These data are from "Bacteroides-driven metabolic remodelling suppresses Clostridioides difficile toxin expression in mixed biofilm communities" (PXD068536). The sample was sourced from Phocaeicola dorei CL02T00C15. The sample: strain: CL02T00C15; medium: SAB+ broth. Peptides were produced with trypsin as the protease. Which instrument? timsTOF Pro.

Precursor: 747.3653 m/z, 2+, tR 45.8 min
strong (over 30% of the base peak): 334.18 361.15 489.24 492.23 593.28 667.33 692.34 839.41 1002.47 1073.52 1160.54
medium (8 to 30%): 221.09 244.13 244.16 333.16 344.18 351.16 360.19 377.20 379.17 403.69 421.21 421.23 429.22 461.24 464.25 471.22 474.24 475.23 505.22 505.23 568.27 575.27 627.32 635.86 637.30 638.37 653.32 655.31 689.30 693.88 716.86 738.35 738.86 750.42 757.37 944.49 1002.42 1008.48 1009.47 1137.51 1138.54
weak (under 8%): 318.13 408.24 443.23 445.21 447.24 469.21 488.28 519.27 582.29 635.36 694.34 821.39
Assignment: GYLSAYFVTDTEK
Chance of being right: 0.99
Modifications: none
Monoisotopic mass: 1492.7086 Da
Residues whose order the peaks leave open: G1-Y2, A5-Y6, T11-K13
Assigned peaks:
377.20	y3
492.23	y4
593.28	y5
692.34	y6
839.41	y7
1073.52	y9
1160.54	y10
221.09	b2
334.18	b3
421.21	b4
655.31	b6
575.27	y5-H2O
474.24	b5-H2O
637.30	b6-H2O
627.32	a6
738.35	prec-H2O²⁺
318.13	int TDT
469.21	int SAYF